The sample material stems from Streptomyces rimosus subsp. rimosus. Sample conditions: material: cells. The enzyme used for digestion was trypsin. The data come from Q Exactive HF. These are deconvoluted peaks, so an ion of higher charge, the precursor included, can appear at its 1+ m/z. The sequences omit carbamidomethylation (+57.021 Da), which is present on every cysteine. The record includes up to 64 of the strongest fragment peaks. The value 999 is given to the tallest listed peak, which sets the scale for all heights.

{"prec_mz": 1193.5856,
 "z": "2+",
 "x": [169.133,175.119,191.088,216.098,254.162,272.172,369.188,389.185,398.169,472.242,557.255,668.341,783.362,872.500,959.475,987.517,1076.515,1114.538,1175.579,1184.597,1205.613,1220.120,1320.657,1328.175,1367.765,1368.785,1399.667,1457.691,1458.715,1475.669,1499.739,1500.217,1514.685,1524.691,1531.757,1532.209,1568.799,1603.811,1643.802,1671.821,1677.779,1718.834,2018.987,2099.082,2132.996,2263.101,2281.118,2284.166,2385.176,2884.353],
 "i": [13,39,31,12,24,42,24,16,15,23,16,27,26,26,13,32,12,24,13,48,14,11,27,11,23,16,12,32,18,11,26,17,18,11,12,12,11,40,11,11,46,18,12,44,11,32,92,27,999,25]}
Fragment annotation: y1 175.119; y9 872.500; y10 987.517; y16 1603.811; y17 1718.834; y21 2132.996; b2 254.162; b3 369.188; b6 668.341; b7 783.362; b13 1399.667; b14 1514.685; precursor-H2O^2 1184.597
Proposed sequence: RPDAIDDVAVMTDDVGGAQLATR
Estimated confidence: 0.90
Modified residues: none
Chemical formula: C98H164N30O37S
Error: -1.2 ppm
Share of listed intensity explained: 16%
Backbone bonds with an ion: 7 of 22
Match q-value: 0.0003
Protein match: Catabolite control protein A (ccpA1, A0ABY3Z1D7)
Protein positions: 150-172
Observed mass: 2385.157 Da
Order not fixed by the main ion series: R1-P2, A4-D6, V8-D13, V15-T22